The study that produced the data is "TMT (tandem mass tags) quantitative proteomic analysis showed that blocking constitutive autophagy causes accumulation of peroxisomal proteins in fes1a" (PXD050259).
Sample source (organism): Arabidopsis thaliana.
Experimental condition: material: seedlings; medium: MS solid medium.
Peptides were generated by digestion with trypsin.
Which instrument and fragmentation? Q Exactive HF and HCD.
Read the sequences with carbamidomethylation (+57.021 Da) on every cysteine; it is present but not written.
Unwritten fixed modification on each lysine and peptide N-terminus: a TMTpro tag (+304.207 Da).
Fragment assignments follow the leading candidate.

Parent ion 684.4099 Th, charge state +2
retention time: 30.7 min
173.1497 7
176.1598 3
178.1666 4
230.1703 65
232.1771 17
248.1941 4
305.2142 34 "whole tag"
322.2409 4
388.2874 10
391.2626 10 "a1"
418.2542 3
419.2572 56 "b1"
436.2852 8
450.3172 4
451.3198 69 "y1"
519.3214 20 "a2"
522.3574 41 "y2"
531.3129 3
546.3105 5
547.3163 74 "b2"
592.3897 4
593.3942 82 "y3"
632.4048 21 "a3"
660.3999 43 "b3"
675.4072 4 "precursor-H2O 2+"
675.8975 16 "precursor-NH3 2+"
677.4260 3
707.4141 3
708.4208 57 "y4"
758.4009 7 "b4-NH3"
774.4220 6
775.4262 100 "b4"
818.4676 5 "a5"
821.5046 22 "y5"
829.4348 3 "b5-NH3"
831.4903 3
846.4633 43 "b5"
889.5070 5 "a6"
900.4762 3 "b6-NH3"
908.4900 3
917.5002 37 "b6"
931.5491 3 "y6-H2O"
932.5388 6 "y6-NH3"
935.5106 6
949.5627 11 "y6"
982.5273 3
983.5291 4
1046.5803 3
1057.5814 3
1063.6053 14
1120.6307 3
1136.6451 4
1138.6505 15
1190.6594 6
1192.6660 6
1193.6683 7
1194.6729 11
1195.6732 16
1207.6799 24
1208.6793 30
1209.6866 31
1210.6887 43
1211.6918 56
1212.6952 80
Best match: NQIDAAK (99%)
Error: -1.0 ppm
Bond coverage: 6 of 6
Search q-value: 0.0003
Stretches of unproven order: none